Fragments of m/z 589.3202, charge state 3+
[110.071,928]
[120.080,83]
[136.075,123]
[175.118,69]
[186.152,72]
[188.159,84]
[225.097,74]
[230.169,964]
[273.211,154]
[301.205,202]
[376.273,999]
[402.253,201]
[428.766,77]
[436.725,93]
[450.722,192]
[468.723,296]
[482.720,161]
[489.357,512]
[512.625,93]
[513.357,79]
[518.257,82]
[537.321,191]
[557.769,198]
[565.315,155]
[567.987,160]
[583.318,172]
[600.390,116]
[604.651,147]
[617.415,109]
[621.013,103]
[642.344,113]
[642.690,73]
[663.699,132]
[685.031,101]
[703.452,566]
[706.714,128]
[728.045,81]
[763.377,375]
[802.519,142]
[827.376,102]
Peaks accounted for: y1 (376.273); y2 (489.357); y4 (703.452); y5 (802.519); b1 (301.205); b2 (402.253); b3 (565.315); b5 (827.376); b6 2+ (482.720); b5-CH4SO (763.377); a1 (273.211); a3 (537.321); parent-CH4SO 3+ (567.987); parent-H2O 3+ (583.318); imm. H (110.071); imm. Y (136.075); intact tag (230.169)
Putative peptide: (tmt)-ATYM(ox)DHVDVIK(tmt), near certain
Monoisotopic mass: 1764.9486 Da
Bonds covered: 8 of 10
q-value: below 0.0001

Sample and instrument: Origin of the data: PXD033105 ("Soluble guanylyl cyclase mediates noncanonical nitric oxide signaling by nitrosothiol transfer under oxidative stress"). The study's record names Mus musculus and Rattus norvegicus. The enzyme used for digestion was trypsin. These spectra were measured on Q Exactive HF.